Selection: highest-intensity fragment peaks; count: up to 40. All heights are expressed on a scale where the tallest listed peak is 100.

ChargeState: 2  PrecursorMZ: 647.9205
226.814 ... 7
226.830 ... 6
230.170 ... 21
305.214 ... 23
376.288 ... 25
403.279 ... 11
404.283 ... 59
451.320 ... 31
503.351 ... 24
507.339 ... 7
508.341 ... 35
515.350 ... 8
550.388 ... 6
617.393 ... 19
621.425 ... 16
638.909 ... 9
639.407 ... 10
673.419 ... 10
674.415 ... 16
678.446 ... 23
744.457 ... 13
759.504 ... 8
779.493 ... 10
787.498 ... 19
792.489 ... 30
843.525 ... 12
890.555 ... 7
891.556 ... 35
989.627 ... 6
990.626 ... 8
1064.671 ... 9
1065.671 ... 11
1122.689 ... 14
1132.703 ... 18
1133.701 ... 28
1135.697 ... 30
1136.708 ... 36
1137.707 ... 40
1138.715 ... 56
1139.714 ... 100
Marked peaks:
451.320 y1 +K[TMTpro]
508.341 y2 +G
621.425 y3 +L
678.446 y4 +G
792.489 y5 +N
891.556 y6 +V
404.283 b1 +[TMTpro]-V
503.351 b2 +V
617.393 b3 +N
674.415 b4 +G
787.498 b5 +L
376.288 a1
759.504 a5
638.909 precursor-H2O^2
639.407 precursor-NH3^2
305.214 whole tag
Possible identities:
1. [TMTpro]-VVNGLGK[TMTpro] (firm)
Mods: a TMTpro tag on the N-terminus and a TMTpro tag on K7 | Chemical formula: C46[13C]14H105N11[15N]4O15 | Calculated monoisotopic mass: 1293.8266 Da | Intensity explained: 45% | Bond coverage: 6 of 6 | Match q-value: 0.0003 | Order not shown by the fragments: none

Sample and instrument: The protease here was trypsin. Source instrument: Orbitrap Fusion Lumos.